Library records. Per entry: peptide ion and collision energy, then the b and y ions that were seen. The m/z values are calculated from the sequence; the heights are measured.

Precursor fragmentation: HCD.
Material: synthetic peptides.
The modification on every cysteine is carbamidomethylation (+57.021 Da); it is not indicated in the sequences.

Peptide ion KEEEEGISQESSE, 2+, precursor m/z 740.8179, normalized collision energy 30
148.060(57%) [y1] 235.092(94%) [y2] 258.145(7%) [b2] 322.124(23%) [y3] 387.187(10%) [b3] 408.193(3%) [b7²⁺]
451.167(14%) [y4] 451.709(4%) [b8²⁺] 515.738(3%) [b9²⁺] 516.230(15%) [b4] 579.226(6%) [y5] 580.259(13%) [b10²⁺]
623.775(3%) [b11²⁺] 645.273(20%) [b5] 666.258(18%) [y6] 702.294(22%) [b6] 779.342(4%) [y7] 815.378(100%) [b7]
836.363(2%) [y8] 902.410(27%) [b8] 1030.469(29%) [b9] 1159.511(37%) [b10] 1246.543(24%) [b11] 1333.575(5%) [b12]

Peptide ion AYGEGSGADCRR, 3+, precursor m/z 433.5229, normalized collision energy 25
235.108(5%) [b2] 246.129(2%) [y3²⁺] 439.698(10%) [y8²⁺] 491.251(2%) [y3] 504.220(5%) [y9²⁺] 532.731(100%) [y10²⁺]
614.262(11%) [y11²⁺]

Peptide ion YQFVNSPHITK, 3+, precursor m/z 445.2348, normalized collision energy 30
147.113(14%) [y1] 248.160(16%) [y2] 292.129(45%) [b2] 361.245(12%) [y3] 398.719(9%) [y7²⁺] 448.253(15%) [y8²⁺]
498.303(17%) [y4] 521.788(13%) [y9²⁺] 595.356(54%) [y5] 682.388(31%) [y6] 796.431(100%) [y7] 895.500(21%) [y8]

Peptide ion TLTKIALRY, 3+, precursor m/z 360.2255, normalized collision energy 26
182.081(2%) [y1] 215.139(15%) [b2] 261.655(1%) [y4²⁺] 316.187(1%) [b3] 318.197(1%) [y5²⁺] 338.182(5%) [y2]
382.245(24%) [y6²⁺] 432.769(79%) [y7²⁺] 444.282(1%) [b4] 451.266(23%) [y3] 489.311(41%) [y8²⁺] 522.303(70%) [y4]
557.366(1%) [b5] 635.388(100%) [y5] 763.482(10%) [y6] 864.530(2%) [y7]

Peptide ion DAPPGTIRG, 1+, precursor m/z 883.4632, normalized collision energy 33
232.140(2%) [y2] 284.124(2%) [b3] 345.224(1%) [y3] 539.246(2%) [b6] 600.346(1%) [y6] 697.399(12%) [y7]
768.436(100%) [y8] 808.431(3%) [b8]

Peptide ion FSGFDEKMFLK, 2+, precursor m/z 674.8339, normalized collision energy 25
147.113(34%) [y1] 235.108(27%) [b2] 260.197(17%) [y2] 292.129(11%) [b3] 407.265(12%) [y3] 439.198(4%) [b4]
455.739(2%) [y7²⁺] 529.273(10%) [y8²⁺] 538.306(12%) [y4] 554.225(10%) [b5] 557.784(98%) [y9²⁺] 601.300(100%) [y10²⁺]
666.401(11%) [y5] 683.267(5%) [b6] 795.443(17%) [y6] 811.362(4%) [b7] 910.470(32%) [y7] 942.403(9%) [b8]
1057.539(9%) [y8] 1089.471(13%) [b9] 1114.560(34%) [y9] 1201.592(12%) [y10] 1202.555(22%) [b10]

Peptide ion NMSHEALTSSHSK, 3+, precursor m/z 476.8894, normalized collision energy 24
147.113(1%) [y1] 234.145(5%) [y2] 246.091(11%) [b2] 273.138(6%) [y5²⁺] 300.116(3%) [b5²⁺] 323.661(18%) [y6²⁺]
335.634(5%) [b6²⁺] 371.204(4%) [y3] 380.203(4%) [y7²⁺] 392.176(3%) [b7²⁺] 442.700(4%) [b8²⁺] 458.236(9%) [y4]
470.182(1%) [b4] 480.243(2%) [y9²⁺] 545.268(35%) [y5] 548.773(16%) [y10²⁺] 592.289(100%) [y11²⁺] 598.262(2%) [b11²⁺]
599.224(3%) [b5] 641.778(1%) [b12²⁺] 646.315(44%) [y6] 657.809(23%) [y12²⁺] 670.261(24%) [b6] 759.400(7%) [y7]
783.345(13%) [b7] 830.437(6%) [y8] 884.393(2%) [b8] 959.479(6%) [y9]